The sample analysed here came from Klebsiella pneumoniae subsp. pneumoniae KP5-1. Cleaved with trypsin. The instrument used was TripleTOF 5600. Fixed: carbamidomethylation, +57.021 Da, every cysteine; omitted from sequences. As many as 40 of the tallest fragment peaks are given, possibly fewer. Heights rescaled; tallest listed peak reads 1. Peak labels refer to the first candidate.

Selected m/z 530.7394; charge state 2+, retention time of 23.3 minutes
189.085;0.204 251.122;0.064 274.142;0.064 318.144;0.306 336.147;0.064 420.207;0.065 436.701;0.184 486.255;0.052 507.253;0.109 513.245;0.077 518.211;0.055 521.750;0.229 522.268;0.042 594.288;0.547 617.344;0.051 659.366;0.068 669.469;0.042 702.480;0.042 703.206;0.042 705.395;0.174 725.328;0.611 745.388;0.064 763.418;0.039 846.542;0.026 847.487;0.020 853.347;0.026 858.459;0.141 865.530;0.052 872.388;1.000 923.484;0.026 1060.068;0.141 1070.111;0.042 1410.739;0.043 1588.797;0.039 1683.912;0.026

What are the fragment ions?
507.25 y_4, 594.29 y_5, 725.33 y_6, 872.39 y_7, 436.70 y_7++, 189.09 b_2, 336.15 b_3, 318.14 b_3-H2O

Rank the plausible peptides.
STFMSSCLK (0.99)

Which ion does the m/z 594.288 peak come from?
The signal at m/z 594.288 corresponds to y_5, namely the last 5 residues (SSCLK), charge 1+.

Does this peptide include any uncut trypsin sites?
None present.

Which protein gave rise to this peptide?
Phosphate starvation-inducible protein PsiF (psiF, A0A377WHM3), residues 95 to 103; it is shared, with other genes numbering 2.

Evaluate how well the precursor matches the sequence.
The calculated m/z comes out at 530.7437, for an error of -8.2 ppm.